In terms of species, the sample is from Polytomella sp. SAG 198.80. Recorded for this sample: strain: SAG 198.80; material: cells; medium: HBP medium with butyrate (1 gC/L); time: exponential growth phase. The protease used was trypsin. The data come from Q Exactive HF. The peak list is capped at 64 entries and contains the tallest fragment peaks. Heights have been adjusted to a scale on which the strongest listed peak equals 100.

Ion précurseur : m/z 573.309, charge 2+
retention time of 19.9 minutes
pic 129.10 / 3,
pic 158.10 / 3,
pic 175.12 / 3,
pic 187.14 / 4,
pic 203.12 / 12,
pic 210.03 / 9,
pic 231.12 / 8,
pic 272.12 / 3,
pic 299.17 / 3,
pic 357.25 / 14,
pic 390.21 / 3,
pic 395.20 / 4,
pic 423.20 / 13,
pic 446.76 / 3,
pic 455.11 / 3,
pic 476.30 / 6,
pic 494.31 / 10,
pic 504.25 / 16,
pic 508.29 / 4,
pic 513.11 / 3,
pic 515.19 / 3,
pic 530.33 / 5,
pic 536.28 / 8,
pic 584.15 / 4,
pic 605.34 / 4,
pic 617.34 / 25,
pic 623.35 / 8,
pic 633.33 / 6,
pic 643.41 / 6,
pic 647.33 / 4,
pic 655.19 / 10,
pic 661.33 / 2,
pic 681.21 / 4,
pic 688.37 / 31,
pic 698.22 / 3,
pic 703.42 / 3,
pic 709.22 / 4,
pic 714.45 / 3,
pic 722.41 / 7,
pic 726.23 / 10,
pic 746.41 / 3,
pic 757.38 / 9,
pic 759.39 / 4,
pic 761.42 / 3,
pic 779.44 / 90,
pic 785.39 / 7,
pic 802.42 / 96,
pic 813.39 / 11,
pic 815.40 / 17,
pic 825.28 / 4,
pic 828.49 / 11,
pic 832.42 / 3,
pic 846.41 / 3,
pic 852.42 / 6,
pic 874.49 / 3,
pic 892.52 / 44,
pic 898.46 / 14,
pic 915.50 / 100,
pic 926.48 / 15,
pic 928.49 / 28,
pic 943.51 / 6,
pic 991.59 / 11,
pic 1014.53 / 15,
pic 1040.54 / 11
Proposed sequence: MVINALNSGAR
Confidence: 99%
Chemical formula: C47H84N16O15S; Share of listed intensity explained: 38%; Observed mass: 1144.603 Da; Residues the ladder does not order: M1-V2, S8-A10
Peak annotations: y1+ (175.12) | a2+ (203.12) | b2+ (231.12) | int INA (299.17) | y4+ (390.21) | y5+ (504.25) | y6+ (617.34) | y7+ (688.37) | y8-NH3+ (785.39) | y8+ (802.42) | y9+ (915.50)